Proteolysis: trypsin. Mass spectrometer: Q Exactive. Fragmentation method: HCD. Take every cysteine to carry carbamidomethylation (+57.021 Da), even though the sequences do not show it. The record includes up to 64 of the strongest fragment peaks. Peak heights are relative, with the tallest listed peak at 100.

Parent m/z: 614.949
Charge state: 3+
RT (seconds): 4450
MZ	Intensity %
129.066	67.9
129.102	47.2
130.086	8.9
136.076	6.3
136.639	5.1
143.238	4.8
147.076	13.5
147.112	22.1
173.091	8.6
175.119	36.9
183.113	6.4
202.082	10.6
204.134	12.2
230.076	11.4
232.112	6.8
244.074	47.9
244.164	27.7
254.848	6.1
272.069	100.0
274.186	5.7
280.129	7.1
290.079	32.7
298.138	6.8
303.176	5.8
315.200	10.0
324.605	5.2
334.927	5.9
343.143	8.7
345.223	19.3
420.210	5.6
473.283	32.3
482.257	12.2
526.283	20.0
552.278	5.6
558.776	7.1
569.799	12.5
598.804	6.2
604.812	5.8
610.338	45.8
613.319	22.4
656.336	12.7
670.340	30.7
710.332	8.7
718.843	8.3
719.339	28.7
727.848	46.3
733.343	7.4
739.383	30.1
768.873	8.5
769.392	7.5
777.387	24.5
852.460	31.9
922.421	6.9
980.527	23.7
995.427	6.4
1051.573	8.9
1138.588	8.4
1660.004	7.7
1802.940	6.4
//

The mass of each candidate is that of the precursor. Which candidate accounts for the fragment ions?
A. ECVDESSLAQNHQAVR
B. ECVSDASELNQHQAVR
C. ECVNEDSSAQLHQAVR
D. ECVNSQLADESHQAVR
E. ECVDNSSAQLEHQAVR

ECVDNSSAQLEHQAVR, choice E.

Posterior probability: 99%
Fragment matches:
- y(1) +R, 175.12
- y(2) +V, 274.19
- y(3) +A, 345.22
- y(4) +Q, 473.28
- y(5) +H, 610.34
- y(6) +E, 739.38
- y(7) +L, 852.46
- y(8) +Q, 980.53
- y(9) +A, 1051.57
- y(9)²⁺, 526.28
- y(10) +S, 1138.59
- y(10)²⁺, 569.80
- y(11)²⁺ +S, 613.32
- y(12)²⁺ +N, 670.34
- y(13)²⁺ +D, 727.85
- y(14)²⁺ +V, 777.39
- b(2) +EC, 290.08
- y(8)-NH3²⁺, 482.26
- y(11)-NH3²⁺, 604.81
- y(13)-H2O²⁺, 718.84
- y(13)-NH3²⁺, 719.34
- y(14)-NH3²⁺, 768.87
- b(2)-H2O, 272.07
- int. NS, 202.08
- int. DN, 230.08